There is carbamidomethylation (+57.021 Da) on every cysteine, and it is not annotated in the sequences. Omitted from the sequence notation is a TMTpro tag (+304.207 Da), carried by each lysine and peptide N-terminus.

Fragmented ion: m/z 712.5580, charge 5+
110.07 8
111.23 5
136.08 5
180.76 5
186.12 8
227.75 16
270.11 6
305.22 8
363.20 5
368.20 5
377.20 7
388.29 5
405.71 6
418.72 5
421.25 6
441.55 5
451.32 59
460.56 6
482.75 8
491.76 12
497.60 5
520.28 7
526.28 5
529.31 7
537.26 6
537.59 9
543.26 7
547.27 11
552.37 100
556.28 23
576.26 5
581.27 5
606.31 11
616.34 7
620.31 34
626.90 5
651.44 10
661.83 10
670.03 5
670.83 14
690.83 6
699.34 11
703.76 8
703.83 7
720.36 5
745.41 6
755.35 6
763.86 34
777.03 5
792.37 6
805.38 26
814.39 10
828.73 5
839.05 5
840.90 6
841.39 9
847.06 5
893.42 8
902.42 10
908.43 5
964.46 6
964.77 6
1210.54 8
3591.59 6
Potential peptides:
1. SHSHTQEQTGETASEEQRPGGPSANVTK, 99%
Monoisotopic mass: 3557.7592 Da
Protein: RNA polymerase II-associated protein 1 (RPAP1, Q9BWH6)
Residues the ladder does not order: S1-H2, T5-Q6, A13-S14, E15-G21, P22-S23, A24-N25
What each peak is: 552.37 y2, 451.32 y1, 620.31 b8 2+, 763.86 b11 2+, 805.38 b12-H2O 2+, 556.28 b7 2+, 670.83 b9 2+, 491.76 b6 2+, 547.27 b7-H2O 2+, 699.34 b10 2+, 661.83 b9-H2O 2+, 651.44 y3, 814.39 b12 2+, 841.39 b13-NH3 2+, 893.42 b14 2+, 110.07 imm H, 482.75 b6-H2O 2+, 616.34 b3, 543.26 b12 3+, 529.31 b2, 377.20 b4 2+, 840.90 b13-H2O 2+, 690.83 b10-NH3 2+, 755.35 b11-NH3 2+, 908.43 b23 3+, 847.06 b21 3+, 368.20 b4-H2O 2+, 418.72 b5-H2O 2+

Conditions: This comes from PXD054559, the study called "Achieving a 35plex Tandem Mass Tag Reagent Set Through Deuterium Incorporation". Organism of origin: Homo sapiens. Protease: trypsin. For these spectra the fragmentation method was HCD.